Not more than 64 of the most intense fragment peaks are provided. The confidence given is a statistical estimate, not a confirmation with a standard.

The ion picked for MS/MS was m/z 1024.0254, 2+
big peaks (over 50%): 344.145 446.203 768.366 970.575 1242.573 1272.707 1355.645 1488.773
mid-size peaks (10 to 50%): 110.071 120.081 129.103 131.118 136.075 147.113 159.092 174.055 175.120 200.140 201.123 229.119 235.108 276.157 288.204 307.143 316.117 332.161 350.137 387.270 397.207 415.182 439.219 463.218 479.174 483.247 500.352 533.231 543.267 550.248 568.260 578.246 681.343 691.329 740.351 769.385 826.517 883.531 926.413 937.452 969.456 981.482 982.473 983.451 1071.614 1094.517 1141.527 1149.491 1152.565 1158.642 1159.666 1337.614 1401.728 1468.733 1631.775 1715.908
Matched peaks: 175.120: y1 +R | 288.204: y2 +L | 387.270: y3 +V | 500.352: y4 +L | 826.517: y7 +PTQ | 883.531: y8 +G | 970.575: y9 +S | 1071.614: y10 +T | 1158.642: y11 +S | 1272.707: y12 +N | 1401.728: y13 +E | 1488.773: y14 +S | 1715.908: y16 +NL | 332.161: b2 +IW[Dioxidation] | 446.203: b3 +N | 159.092: imm W
Sequences that fit:
#1 IW[Dioxidation]NLSENSTSGPTQLVLR, probability 90%
Modified residues: dioxidation on W2
Intensity explained: 30%
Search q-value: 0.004
Source protein: F-box-like/WD repeat-containing protein TBL1XR1 (Tbl1xr1, Q8BHJ5)
Protein positions: 195-212
Species: Mus musculus

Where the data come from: The sample derives from Mus musculus. The sample: strain: Flp-In T-REx 293; material: cells; genotype: TBLR1 knockout; treatment: bait: wild-type TBLR1-mCherry. The sample was digested using trypsin. The technique used to fragment the peptides was HCD.